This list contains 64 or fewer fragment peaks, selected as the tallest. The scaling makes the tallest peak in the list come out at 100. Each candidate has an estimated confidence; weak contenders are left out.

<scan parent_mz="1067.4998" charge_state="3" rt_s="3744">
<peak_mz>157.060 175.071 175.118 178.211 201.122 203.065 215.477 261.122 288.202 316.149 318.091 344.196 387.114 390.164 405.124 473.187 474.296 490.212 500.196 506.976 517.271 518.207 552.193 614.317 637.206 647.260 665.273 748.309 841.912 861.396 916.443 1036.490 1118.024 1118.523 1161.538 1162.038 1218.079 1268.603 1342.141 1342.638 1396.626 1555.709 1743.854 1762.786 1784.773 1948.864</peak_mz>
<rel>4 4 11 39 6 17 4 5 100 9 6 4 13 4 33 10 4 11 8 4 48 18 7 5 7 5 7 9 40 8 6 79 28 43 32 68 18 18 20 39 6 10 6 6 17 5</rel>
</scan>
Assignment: SDSDIFTLSYPYEPWTRPENVADGGDIR, fairly confident, 90%
Theoretical neutral mass: 3199.4734 Da
Bonds covered: 13 of 27
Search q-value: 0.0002
From protein: Flavin-binding monooxygenase (MSMEI_1992, I7FI54)
Location: 62-89
Protein's organism: Mycolicibacterium smegmatis
Neutral mass: 3199.478 Da
Residues the ladder does not order: S1-D2, S3-D4, P11-E13, P14-E19, N20-D23, G24-D26
What each peak is: 288.20 -> y2, 1036.49 -> y18^2, 1162.04 -> y20^2 M+1, 517.27 -> y5, 1118.52 -> y19^2 M+1, 841.91 -> y15^2, 1342.64 -> y23^2 M+1, 405.12 -> b4, 1161.54 -> y20^2, 1118.02 -> y19^2, 1342.14 -> y23^2, 1268.60 -> y22^2, 1218.08 -> y21^2, 518.21 -> b5, 203.07 -> b2, 387.11 -> b4-H2O, 175.12 -> y1, 490.21 -> a5, 316.15 -> int(SDI), 748.31 -> b7-H2O, 500.20 -> b5-H2O, 861.40 -> b8-H2O, 665.27 -> b6, 916.44 -> y9, 318.09 -> int(DSD), 201.12 -> int(LS), 647.26 -> b6-H2O, 261.12 -> int(YP), 390.16 -> int(PYE), 175.07 -> a2

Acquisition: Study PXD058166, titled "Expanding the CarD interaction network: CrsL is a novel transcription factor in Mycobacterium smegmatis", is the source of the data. The sample is from Mycolicibacterium smegmatis. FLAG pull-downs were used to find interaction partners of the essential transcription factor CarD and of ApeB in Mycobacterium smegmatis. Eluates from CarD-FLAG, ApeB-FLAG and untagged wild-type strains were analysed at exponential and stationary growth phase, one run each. Recorded for this sample: material: cells; genotype: CarD-FLAG; treatment: anhydrotetracycline induction; dose: 1 ng/mL anhydrotetracycline; time: stationary phase (24 h); medium: Middlebrook 7H9 with 0.2% glycerol and 0.05% Tween 80; extract: anti-FLAG immunoprecipitation eluate. Digestion enzyme: trypsin. Recorded with HCD fragmentation (instrument: Orbitrap Fusion Lumos).